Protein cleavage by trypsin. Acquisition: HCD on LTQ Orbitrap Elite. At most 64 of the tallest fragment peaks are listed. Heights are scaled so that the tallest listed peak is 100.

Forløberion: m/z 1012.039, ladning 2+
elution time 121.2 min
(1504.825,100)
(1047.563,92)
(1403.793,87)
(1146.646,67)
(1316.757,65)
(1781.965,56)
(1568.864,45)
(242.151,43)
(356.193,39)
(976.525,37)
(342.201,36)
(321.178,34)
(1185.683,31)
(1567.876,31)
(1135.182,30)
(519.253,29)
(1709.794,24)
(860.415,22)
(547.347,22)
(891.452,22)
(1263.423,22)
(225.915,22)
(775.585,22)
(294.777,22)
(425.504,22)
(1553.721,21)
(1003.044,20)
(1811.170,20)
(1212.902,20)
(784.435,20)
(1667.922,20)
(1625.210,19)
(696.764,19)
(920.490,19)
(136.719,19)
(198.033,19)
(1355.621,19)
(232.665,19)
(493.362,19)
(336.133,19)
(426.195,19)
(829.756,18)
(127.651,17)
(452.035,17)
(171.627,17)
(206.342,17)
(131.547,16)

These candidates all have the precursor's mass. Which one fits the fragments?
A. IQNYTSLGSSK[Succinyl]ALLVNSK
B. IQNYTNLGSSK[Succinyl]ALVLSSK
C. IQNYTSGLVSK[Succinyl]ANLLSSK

C fits best.

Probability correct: 0.99
Peak identities: 321.178 = y3 | 547.347 = y5 | 1047.563 = y9 | 1146.646 = y10 | 1316.757 = y12 | 1403.793 = y13 | 1504.825 = y14 | 891.452 = y16++ | 242.151 = b2 | 356.193 = b3 | 519.253 = b4 | 976.525 = b9 | 860.415 = b8-NH3 | 1003.044 = precursor-H2O++